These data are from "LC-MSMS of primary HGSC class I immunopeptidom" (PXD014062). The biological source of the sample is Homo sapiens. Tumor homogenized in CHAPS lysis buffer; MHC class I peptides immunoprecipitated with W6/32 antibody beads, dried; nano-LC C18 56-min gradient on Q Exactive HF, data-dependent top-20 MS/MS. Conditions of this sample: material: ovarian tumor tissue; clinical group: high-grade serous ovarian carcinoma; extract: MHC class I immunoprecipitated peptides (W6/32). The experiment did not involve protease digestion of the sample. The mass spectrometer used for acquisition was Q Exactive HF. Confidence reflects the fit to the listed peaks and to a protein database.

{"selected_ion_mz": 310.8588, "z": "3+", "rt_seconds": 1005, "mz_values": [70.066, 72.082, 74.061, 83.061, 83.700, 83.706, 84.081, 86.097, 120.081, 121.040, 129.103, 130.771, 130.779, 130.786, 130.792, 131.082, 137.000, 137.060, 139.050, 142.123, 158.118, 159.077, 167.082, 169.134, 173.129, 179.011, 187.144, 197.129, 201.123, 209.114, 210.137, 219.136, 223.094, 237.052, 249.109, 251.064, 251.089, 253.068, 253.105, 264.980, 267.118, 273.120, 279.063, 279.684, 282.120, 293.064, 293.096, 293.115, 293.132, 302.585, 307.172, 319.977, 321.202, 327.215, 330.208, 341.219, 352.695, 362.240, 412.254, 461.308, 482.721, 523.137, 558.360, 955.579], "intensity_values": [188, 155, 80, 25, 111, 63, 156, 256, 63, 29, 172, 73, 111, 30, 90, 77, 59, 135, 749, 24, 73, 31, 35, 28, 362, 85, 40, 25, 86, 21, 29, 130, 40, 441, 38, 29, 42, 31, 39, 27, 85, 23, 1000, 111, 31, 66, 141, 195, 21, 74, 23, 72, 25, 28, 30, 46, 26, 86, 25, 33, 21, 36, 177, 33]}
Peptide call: ASITPVKSK (confidence 0.99)
Elemental formula: C41H75N11O13 | Theoretical neutral mass: 929.5546 Da | Mass error: -0.0 ppm | Explained intensity: 24% | Backbone bonds with an ion: 6 of 8 | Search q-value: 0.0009 | Protein's organism: Homo sapiens | Precursor neutral mass: 929.555 Da | Residues the ladder does not order: A1-S2, K7-S8
Identified fragments:
86.097,immonium L/I
70.066,immonium P
558.360,y5
129.103,y1-H2O
84.081,immonium K-NH3
72.082,immonium V
279.684,y5 2+
362.240,y3
74.061,y1 2+
131.082,a2
461.308,y4
159.077,b2
330.208,y6 2+
321.202,y6-H2O 2+